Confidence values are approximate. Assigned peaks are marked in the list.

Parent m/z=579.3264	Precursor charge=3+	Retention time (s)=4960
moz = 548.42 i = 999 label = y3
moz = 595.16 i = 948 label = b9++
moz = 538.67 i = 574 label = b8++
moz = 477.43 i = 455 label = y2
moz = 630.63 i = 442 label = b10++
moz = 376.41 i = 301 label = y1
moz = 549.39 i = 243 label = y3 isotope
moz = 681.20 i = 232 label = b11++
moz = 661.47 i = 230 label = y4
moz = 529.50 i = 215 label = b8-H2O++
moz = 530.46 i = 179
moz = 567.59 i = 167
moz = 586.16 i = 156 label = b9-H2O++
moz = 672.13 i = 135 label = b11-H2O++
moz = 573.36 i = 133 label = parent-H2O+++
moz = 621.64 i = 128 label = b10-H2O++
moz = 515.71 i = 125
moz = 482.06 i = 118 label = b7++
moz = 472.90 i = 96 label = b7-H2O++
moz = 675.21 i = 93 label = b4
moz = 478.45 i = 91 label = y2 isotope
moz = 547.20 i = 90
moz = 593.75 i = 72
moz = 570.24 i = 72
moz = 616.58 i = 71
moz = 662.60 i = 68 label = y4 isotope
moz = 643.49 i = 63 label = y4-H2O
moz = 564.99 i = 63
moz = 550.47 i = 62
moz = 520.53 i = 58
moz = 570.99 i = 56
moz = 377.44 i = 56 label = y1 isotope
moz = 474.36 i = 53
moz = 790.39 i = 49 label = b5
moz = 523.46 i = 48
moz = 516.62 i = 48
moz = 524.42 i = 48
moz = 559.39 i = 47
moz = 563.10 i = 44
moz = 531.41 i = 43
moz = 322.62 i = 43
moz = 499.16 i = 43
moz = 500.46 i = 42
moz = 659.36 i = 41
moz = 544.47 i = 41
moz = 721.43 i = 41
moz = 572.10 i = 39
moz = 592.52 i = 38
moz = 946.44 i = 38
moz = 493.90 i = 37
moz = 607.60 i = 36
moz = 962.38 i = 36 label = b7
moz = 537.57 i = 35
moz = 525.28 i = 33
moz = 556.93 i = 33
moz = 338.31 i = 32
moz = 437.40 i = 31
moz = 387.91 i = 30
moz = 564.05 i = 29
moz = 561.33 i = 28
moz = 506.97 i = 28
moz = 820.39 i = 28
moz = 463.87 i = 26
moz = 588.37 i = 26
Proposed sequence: MADK(tmt)DGDLIATK(tmt)
Confidence in the match: 99%
Also possible: none close
Chemical formula: C69[13C]8H132N16[15N]2O24S | Calculated mass: 1734.9592 Da | Matched intensity: 73% | Bond coverage: 7 of 11

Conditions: The sample material stems from Mus musculus. enzyme=trypsin. Spectra were recorded on Orbitrap Fusion using CID fragmentation. Fragment tolerance: 0.5 m/z.